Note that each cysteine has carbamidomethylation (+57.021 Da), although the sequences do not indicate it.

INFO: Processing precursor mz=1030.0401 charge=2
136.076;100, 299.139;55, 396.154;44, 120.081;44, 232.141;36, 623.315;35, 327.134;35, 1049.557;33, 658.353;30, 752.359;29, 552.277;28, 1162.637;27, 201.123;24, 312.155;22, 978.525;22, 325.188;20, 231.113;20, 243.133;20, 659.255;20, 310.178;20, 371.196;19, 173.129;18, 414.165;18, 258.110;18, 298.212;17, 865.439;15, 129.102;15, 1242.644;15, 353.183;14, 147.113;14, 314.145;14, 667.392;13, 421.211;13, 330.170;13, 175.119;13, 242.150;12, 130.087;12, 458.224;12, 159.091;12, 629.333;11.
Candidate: YYSLEQLLALIEANQYK
Probability correct: 99%
Modifications: none; Matched intensity: 68%; Backbone bonds with an ion: 11 of 16; From protein: Undecaprenyl phosphate-alpha-4-amino-4-deoxy-L-arabinose arabinosyl transferase 1 (arnT1, B4EUL1); Location: 493-509; Organism: Proteus mirabilis; Precursor neutral mass: 2058.066 Da
Annotation:
- 129.102: y1-H2O+
- 130.087: y1-NH3+
- 136.076: immonium Y
- 147.113: y1+
- 173.129: internal SL-CO
- 201.123: internal SL
- 242.150: internal QL
- 243.133: internal LE
- 258.110: internal EQ
- 298.212: internal LLA
- 299.139: a2+
- 310.178: y2+
- 314.145: internal ANQ
- 327.134: b2+
- 396.154: b3-H2O+
- 414.165: b3+
- 421.211: y3-NH3+
- 458.224: internal SLEQ
- 552.277: y4+
- 623.315: y5+
- 752.359: y6+
- 865.439: y7+
- 978.525: y8+
- 1049.557: y9+
- 1162.637: y10+

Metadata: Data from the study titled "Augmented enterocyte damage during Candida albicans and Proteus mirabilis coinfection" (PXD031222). The study's record names Candida albicans and Proteus mirabilis HI4320. Sample conditions: strain: HI4320; medium: KBM cell culture medium; treatment: none (unconditioned medium); time: 5 h. The peptides come from proteins digested with trypsin. Data acquired on Q Exactive HF.